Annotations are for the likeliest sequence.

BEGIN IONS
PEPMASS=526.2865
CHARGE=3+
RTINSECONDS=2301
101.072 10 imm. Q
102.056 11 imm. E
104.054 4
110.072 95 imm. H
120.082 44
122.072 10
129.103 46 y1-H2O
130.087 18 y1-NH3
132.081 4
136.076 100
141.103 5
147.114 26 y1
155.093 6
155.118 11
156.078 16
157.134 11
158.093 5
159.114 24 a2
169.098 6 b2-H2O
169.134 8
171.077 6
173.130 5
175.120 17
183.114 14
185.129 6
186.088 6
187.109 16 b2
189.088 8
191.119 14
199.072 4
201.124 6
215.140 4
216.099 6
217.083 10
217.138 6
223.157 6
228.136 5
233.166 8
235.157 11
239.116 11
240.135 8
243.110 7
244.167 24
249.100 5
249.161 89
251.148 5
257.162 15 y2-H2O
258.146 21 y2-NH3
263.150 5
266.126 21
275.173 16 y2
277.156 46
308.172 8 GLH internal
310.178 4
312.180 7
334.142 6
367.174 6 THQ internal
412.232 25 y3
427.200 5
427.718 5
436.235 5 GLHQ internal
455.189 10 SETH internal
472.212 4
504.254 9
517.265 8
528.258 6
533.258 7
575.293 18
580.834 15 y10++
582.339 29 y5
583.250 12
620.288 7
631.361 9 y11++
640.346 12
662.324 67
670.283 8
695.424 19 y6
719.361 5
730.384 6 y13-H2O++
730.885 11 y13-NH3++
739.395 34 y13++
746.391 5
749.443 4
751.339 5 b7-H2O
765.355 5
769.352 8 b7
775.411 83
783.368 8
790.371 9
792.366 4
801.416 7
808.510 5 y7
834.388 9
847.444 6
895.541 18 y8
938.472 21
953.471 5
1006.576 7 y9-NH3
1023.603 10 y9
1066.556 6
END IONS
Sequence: VSETHQSLLGLHQK (0.99)
Modifications: none
Share of listed intensity explained: 36%
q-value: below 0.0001
Source protein: 26S proteasome regulatory subunit RPN8 (RPN8, A0A1D8PNA8)
Location: 199-212
Residues whose order the peaks leave open: G10-L11

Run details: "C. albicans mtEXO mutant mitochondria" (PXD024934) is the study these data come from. Species: Candida albicans. The proteins had been digested by trypsin. MS instrument: LTQ Orbitrap Elite | fragmentation: HCD.